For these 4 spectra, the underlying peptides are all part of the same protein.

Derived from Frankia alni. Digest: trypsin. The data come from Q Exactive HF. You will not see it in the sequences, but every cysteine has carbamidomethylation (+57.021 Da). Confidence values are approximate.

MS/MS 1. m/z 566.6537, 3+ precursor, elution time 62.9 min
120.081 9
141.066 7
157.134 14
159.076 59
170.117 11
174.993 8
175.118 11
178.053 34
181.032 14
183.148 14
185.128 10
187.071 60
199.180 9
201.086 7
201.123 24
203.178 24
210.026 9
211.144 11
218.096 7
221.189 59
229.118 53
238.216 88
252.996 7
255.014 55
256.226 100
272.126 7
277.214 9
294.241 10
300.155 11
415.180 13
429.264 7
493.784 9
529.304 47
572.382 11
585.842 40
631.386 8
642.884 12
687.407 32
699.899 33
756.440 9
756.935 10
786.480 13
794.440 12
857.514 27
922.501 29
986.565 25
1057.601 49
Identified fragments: 175.118 (y1), 572.382 (y5), 687.407 (y6), 786.480 (y7), 857.514 (y8), 429.264 (y8²⁺), 986.565 (y9), 493.784 (y9²⁺), 1057.601 (y10), 529.304 (y10²⁺), 585.842 (y11²⁺), 699.899 (y13²⁺), 756.440 (y14²⁺), 187.071 (b2), 300.155 (b3), 415.180 (b4), 159.076 (a2), 157.134 (int AL-CO), 185.128 (int AL), 201.086 (int AE), 201.123 (int LD-CO), 229.118 (int LD), 272.126 (int AEA)
Hits:
  DALDLIAEAVDKVGLR, 0.99

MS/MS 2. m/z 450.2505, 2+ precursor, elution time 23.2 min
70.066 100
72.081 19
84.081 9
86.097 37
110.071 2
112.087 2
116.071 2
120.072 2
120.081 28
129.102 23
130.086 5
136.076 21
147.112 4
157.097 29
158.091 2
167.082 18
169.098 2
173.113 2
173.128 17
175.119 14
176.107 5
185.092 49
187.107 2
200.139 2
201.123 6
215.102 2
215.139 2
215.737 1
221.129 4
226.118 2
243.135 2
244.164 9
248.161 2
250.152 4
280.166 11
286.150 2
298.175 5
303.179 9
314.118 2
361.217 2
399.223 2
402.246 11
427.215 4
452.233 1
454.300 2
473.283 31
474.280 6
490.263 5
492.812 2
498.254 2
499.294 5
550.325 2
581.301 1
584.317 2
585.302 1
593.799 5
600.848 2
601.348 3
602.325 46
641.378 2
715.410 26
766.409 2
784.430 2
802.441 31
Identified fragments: 175.119 (y1), 303.179 (y3), 402.246 (y4), 473.283 (y5), 602.325 (y6), 715.410 (y7), 802.441 (y8), 185.092 (b2), 298.175 (b3), 427.215 (b4), 498.254 (b5), 158.091 (y1-NH3), 286.150 (y3-NH3), 584.317 (y6-H2O), 585.302 (y6-NH3), 784.430 (y8-H2O), 167.082 (b2-H2O), 280.166 (b3-H2O), 157.097 (a2), 399.223 (a4), 173.128 (int SI-CO), 201.123 (int SI), 215.139 (int IE-CO), 243.135 (int IE), 70.066 (imm(P)), 72.081 (imm(V)), 86.097 (imm(L/I)), 112.087 (imm(R-NH3))
Hits:
  PSIEAVGAR, 0.99

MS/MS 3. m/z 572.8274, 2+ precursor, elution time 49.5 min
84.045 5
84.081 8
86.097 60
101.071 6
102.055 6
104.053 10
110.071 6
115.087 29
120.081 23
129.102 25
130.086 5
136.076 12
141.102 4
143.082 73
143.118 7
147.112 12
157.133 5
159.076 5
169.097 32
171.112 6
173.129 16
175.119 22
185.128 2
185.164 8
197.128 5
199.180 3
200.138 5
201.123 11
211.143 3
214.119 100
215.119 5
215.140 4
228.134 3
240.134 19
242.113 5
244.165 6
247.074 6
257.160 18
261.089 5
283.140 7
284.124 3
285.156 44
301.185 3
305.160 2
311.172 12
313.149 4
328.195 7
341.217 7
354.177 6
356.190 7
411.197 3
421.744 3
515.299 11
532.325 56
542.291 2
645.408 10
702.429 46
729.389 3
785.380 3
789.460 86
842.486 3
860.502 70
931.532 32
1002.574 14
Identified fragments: 175.119 (y1), 532.325 (y4), 645.408 (y5), 702.429 (y6), 789.460 (y7), 860.502 (y8), 931.532 (y9), 1002.574 (y10), 143.082 (b2), 214.119 (b3), 285.156 (b4), 356.190 (b5), 305.160 (y2-NH3), 515.299 (y4-NH3), 842.486 (y8-H2O), 421.744 (y8-H2O²⁺), 115.087 (a2), 257.160 (a4), 328.195 (a5), 143.118 (int GL-CO), 159.076 (int AS), 171.112 (int GL), 211.143 (int LP), 86.097 (imm(L/I)), 120.081 (imm(F)), 215.119 (b3 13C)
Hits:
  AAAAASGLPLFR, 0.99

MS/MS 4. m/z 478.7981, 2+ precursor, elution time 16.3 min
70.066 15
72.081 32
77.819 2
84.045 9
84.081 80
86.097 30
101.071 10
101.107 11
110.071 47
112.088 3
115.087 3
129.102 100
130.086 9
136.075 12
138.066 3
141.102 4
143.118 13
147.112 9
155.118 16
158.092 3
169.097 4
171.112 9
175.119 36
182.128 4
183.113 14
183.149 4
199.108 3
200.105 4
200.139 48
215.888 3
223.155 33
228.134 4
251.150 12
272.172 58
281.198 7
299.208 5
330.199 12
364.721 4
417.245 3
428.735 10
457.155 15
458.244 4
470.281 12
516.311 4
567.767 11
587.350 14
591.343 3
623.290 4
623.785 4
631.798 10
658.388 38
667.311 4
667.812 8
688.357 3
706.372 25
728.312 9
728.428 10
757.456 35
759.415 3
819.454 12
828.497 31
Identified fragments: 175.119 (y1), 417.245 (y3), 516.311 (y4), 587.350 (y5), 658.388 (y6), 757.456 (y7), 828.497 (y8), 200.139 (b2), 299.208 (b3), 158.092 (y1-NH3), 182.128 (b2-H2O), 183.113 (b2-NH3), 281.198 (b3-H2O), 101.107 (a1), 470.281 (prec-NH3²⁺), 72.081 (imm(V)), 84.045 (imm(E-H2O)), 84.081 (imm(K-NH3)), 86.097 (imm(L/I)), 112.088 (imm(R-NH3))
Hits:
  KAVAAVIER, 0.99

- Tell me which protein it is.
  Enolase (eno, Q0RCG8).

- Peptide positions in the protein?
  PSIEAVGAR (2-10), KAVAAVIER (65-73), AAAAASGLPLFR (120-131), DALDLIAEAVDKVGLR (216-231).

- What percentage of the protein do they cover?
  That is 46 of 427 residues, so 11%.